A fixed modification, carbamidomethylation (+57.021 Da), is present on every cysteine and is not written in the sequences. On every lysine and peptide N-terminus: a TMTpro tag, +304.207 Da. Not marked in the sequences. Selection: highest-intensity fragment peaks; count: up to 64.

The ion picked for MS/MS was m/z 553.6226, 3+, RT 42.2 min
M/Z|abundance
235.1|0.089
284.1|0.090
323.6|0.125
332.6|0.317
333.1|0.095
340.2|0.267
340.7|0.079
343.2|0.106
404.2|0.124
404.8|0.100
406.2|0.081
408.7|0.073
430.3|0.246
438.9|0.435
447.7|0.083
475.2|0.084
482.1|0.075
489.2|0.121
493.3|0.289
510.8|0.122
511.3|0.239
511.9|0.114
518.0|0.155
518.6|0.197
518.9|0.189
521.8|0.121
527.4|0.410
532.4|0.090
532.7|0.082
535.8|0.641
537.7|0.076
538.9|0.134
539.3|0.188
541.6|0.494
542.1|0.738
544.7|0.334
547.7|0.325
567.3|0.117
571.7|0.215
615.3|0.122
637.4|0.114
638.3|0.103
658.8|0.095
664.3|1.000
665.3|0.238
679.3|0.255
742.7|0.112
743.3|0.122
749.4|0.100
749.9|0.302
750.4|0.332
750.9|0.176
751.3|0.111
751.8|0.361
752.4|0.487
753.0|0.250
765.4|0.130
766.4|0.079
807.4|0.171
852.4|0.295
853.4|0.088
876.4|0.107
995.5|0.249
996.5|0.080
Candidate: TSWQSTPHSPAR (very strong, 99%)
Calculated mass: 1657.8497 Da | Matched intensity: 36% | Organism: Streptomyces formicae | Precursor neutral mass: 1657.846 Da
Fragment ions: y6++ = 332.6 | b3++ = 340.7 | y3 = 343.2 | b1 = 406.2 | y4 = 430.3 | b2-H2O = 475.2 | b6-H2O++ = 489.2 | b2 = 493.3 | b7-H2O++ = 537.7 | p-H2O+++ = 547.7 | y5 = 567.3 | b8++ = 615.3 | b9++ = 658.8 | y6 = 664.3 | y6 13C = 665.3 | b3 = 679.3 | y7 = 765.4 | y7 13C = 766.4 | b4 = 807.4 | y8 = 852.4 | y8 13C = 853.4 | b5-H2O = 876.4 | b6 = 995.5 | b6 13C = 996.5

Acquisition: Sample source (organism): Streptomyces formicae. The sample: material: whole-cell biomass; medium: SFM agar; time: 5 days growth. The enzyme used for digestion was trypsin. MS2 spectra: CID, acquired on Orbitrap Eclipse. Fragment tolerance: 0.5 m/z.